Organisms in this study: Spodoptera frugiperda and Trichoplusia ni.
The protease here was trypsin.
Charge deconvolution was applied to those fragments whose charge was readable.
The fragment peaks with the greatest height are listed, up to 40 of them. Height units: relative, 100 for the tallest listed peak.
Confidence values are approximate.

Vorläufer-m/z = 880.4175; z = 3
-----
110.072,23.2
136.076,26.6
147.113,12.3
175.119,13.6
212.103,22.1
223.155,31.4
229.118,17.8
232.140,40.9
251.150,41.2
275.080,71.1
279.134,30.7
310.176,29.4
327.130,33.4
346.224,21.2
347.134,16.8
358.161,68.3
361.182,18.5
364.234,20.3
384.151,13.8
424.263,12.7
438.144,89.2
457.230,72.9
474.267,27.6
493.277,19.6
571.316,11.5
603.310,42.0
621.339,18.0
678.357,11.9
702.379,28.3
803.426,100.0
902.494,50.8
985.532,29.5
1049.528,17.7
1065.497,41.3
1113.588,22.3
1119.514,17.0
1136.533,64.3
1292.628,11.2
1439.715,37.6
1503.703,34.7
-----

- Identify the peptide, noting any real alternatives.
  HIIEQGTGNDAPNDGAM(ox)VTVELEGR 0.99

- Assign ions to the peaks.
  - immonium H, 110.072
- y1, 175.119
- internal-PN, 212.103
- a2, 223.155
- internal-VE, 229.118
- y2, 232.140
- b2, 251.150
- internal-PND, 327.130
- b3-18, 346.224
- y3, 361.182
- b3, 364.234
- internal-PNDG, 384.151
- y4, 474.267
- b4, 493.277
- y5, 603.310
- b5, 621.339
- b6, 678.357
- y6, 702.379
- y7, 803.426
- y8, 902.494
- y9-64, 985.532
- y9, 1049.528
- b10, 1065.497
- y11-64, 1113.588
- b11-17, 1119.514
- b11, 1136.533
- y14-64, 1439.715
- y14, 1503.703

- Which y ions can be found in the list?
  y1, y2, y3, y4, y5, y6, y7, y8, y9 and y14.